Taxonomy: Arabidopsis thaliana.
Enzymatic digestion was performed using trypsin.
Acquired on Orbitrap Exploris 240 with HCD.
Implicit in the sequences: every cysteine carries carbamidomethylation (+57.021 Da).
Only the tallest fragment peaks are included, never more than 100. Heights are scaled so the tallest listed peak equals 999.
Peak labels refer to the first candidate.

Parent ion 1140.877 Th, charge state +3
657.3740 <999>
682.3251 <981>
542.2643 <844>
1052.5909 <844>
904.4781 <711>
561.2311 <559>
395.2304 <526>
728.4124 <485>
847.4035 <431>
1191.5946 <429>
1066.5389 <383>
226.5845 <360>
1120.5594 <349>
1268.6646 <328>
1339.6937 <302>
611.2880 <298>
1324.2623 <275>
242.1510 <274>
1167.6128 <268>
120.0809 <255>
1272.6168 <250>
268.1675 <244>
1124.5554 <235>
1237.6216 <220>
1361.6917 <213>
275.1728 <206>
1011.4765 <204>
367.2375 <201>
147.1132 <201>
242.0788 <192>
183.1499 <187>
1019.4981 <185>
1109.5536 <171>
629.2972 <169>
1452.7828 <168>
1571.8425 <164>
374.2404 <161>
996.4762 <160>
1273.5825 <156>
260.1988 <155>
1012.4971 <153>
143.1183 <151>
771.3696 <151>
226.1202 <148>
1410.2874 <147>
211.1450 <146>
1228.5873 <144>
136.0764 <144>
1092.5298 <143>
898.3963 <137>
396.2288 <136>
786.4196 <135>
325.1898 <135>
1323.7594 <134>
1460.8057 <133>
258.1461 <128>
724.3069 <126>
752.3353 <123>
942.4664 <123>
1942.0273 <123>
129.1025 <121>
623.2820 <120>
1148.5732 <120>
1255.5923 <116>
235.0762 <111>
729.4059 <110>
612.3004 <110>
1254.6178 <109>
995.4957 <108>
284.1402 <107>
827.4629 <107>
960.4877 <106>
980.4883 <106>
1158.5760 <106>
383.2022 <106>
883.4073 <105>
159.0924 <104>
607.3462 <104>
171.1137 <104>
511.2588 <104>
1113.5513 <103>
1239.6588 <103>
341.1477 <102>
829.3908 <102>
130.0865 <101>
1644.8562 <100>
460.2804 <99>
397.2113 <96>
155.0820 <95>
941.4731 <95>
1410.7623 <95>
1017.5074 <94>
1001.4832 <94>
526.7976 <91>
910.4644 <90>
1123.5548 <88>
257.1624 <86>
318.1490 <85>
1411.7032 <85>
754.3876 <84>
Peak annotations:
m/z 120.0809: imm(F)
m/z 129.1025: y1-H2O
m/z 130.0865: y1-NH3
m/z 136.0764: imm(Y)
m/z 147.1132: y1
m/z 260.1988: y2
m/z 460.2804: y4
m/z 607.3462: y5
m/z 786.4196: y15++
m/z 904.4781: y8
m/z 980.4883: y19-H2O++
m/z 1001.4832: y9-H2O
m/z 1019.4981: y9
m/z 1066.5389: y21++
m/z 1120.5594: y10
m/z 1191.5946: y11
m/z 1361.6917: y13
m/z 1571.8425: y15
Peptide matches:
1) DGPLGESEDLLYPGGSFDPLGLATDPEAFAELK | 0.90
Mods: none
Elemental formula: C154H230N34O54
Monoisotopic mass: 3419.6297 Da
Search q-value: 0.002
Taxon: Arabidopsis thaliana
Measured neutral mass: 3419.609 Da
Peptide ends: one end was not made by the enzyme